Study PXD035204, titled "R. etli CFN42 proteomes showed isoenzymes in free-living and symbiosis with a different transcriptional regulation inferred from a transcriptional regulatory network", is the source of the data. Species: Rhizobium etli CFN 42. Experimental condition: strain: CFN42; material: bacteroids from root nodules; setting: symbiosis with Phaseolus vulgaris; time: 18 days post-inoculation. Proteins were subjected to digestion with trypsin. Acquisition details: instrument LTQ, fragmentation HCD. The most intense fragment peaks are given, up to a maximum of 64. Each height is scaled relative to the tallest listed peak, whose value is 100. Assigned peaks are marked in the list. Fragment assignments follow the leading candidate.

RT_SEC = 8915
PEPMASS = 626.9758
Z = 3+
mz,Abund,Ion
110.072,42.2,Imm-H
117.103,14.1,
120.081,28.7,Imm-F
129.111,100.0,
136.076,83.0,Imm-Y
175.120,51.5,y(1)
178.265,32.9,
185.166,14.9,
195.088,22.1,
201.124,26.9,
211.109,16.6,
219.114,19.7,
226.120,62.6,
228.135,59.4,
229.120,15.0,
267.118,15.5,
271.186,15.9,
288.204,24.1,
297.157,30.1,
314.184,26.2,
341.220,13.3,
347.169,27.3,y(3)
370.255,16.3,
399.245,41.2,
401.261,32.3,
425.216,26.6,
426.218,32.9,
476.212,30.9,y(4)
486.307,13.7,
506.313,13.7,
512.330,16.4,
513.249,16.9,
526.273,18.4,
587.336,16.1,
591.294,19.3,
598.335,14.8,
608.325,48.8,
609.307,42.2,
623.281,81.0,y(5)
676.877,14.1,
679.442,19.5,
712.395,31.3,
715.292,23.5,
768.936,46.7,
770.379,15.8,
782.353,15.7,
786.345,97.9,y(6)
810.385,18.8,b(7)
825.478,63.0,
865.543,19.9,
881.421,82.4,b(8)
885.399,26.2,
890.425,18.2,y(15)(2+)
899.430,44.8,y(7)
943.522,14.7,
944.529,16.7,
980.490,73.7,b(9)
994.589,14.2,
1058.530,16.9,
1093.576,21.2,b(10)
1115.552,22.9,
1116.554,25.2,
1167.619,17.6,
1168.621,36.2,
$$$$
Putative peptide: VVEHMVDAVLYFEGDR
Conf.: near certain
Calculated monoisotopic mass: 1877.8982 Da; Bonds covered: 9 of 15; Species: Rhizobium etli; Residues the ladder does not order: V2-D7, G14-D15